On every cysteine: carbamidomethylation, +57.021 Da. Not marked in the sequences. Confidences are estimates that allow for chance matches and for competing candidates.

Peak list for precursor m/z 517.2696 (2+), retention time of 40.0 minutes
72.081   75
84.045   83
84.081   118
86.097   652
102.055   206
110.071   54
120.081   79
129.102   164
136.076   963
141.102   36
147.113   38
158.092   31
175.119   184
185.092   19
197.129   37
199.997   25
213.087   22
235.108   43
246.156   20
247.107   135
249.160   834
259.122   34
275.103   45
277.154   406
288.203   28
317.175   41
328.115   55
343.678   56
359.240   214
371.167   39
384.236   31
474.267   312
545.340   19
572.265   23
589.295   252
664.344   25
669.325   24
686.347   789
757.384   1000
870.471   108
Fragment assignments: 86.097 is imm(L/I), 136.076 is imm(Y), 158.092 is y1-NH3, 175.119 is y1, 185.092 is int. PD-CO, 213.087 is int. PD, 246.156 is y2, 249.160 is a2, 277.154 is b2, 328.115 is int. PDD, 343.678 is y6++, 359.240 is y3, 474.267 is y4, 572.265 is y5-NH3, 589.295 is y5, 669.325 is y6-NH3, 686.347 is y6, 757.384 is y7, 870.471 is y8
Rank 1: YLAPDDLAR [0.99]
Modifications: none | Calculated monoisotopic mass: 1032.5240 Da | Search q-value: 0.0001 | Measured neutral mass: 1032.525 Da

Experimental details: The biological material was derived from Schistosoma mansoni. Sample conditions: material: esophageal fragment; time: adult, 45 days after mouse infection. Peptides were generated by digestion with trypsin.